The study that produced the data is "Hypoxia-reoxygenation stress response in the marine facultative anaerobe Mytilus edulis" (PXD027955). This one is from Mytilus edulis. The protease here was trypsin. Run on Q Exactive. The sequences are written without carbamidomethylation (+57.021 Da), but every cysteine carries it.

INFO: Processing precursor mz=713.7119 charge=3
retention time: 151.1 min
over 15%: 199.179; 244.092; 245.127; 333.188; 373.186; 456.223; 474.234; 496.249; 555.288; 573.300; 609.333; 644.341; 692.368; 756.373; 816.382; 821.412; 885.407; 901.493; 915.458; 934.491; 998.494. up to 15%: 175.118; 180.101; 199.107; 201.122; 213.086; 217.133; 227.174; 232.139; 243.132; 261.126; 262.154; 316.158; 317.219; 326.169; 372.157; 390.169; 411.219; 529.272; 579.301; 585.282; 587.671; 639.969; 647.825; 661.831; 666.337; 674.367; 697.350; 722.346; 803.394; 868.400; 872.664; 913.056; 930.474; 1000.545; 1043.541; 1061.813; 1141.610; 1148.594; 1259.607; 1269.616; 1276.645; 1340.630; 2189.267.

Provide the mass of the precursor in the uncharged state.
That works out to 2138.114 Da: (m/z − 1.00728) × 3.

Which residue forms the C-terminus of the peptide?
R = arginine.

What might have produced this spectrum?
LLPFQTVAGDVLEM[Oxidation]LYTGR
Certainty: very strong, 99%

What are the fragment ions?
y1 = 175.118, a2 = 199.179, b2 = 227.174, y2 = 232.139, internal AGD = 244.092, y3-17 = 316.158, y3 = 333.188, internal LEM[Oxidation]-18 = 372.157, internal PFQ = 373.186, internal LEM[Oxidation] = 390.169, internal PFQT = 474.234, y4 = 496.249, internal PFQTV = 573.300, y5 = 609.333, internal PFQTVA = 644.341, y6-64 = 692.368, y6 = 756.373, y7-64 = 821.412, y7 = 885.407, y8-64 = 934.491, y8 = 998.494, b11 = 1141.610, y10-64 = 1148.594, y11 = 1269.616, y12-64 = 1276.645, y12 = 1340.630

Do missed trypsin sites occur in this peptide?
Count: 0.

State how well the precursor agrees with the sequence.
theoretical_mz=713.7100; error=+2.7 ppm.

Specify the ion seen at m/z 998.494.
The m/z 998.494 peak is y8, meaning the last 8 residues (LEMLYTGR), charge 1+.

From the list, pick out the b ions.
b2 and b11.